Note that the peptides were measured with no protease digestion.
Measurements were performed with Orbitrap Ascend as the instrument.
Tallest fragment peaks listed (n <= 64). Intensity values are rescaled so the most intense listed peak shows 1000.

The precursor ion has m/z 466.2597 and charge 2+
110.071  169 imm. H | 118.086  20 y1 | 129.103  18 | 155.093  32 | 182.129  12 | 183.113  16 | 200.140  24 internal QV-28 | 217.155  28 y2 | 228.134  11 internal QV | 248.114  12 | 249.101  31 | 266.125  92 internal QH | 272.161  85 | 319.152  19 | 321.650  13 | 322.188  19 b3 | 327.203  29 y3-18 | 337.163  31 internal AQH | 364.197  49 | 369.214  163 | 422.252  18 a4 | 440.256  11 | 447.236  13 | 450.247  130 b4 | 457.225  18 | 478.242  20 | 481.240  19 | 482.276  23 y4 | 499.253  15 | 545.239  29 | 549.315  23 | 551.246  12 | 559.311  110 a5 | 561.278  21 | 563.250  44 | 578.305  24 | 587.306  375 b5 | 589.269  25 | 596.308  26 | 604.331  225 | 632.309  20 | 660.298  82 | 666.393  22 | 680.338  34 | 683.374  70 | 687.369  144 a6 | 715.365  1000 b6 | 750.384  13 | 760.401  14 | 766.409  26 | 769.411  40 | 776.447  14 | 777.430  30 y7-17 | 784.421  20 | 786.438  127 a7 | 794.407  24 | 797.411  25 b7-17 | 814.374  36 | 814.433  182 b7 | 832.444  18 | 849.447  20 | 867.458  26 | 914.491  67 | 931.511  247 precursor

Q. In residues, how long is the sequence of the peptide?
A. It contains 8 residues.

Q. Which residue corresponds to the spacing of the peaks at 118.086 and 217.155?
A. The gap equals 99.069 and corresponds to valine (V), which has a residue mass of 99.068.

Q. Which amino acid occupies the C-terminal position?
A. Valine (V)

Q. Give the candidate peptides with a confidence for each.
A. HLAQHQVV - confident
Probably co-isolated: M[+15.9949]TDKAPPGV [z=2] - y3 272.161, y4 369.214, b5 563.250, y7 683.374, y8 784.421, b8 814.374